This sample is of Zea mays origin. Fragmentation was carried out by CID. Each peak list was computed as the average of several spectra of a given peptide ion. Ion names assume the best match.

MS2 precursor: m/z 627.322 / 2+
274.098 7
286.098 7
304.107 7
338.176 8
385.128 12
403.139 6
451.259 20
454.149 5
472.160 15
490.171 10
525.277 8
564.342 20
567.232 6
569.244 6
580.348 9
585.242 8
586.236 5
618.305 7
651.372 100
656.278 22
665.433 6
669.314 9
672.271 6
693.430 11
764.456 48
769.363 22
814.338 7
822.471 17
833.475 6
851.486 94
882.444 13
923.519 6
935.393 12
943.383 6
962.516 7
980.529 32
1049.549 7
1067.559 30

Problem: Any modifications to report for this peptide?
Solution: No reportable modification.

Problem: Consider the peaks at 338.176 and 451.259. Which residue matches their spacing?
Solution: A residue mass of 113.084, that of leucine or isoleucine (L/I), matches the observed gap of 113.083.

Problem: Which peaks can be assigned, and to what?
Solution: b3 at 274.098, internal SES-H2O at 286.098, internal SES at 304.107, y2 at 338.176, b4-H2O at 385.128, b4 at 403.139, y3 at 451.259, b5-H2O at 472.160, b5 at 490.171, y9-H2O++ at 525.277, y4 at 564.342, b6-H2O at 585.242, b6-H2O iso1 at 586.236, parent-H2O++ at 618.305, y5 at 651.372, b7-H2O at 672.271, y6 at 764.456, y7-H2O at 833.475, y7 at 851.486, y8-H2O at 962.516, y8 at 980.529, y9-H2O at 1049.549, y9 at 1067.559

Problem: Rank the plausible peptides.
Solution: DASESISILYR
ID confidence: very high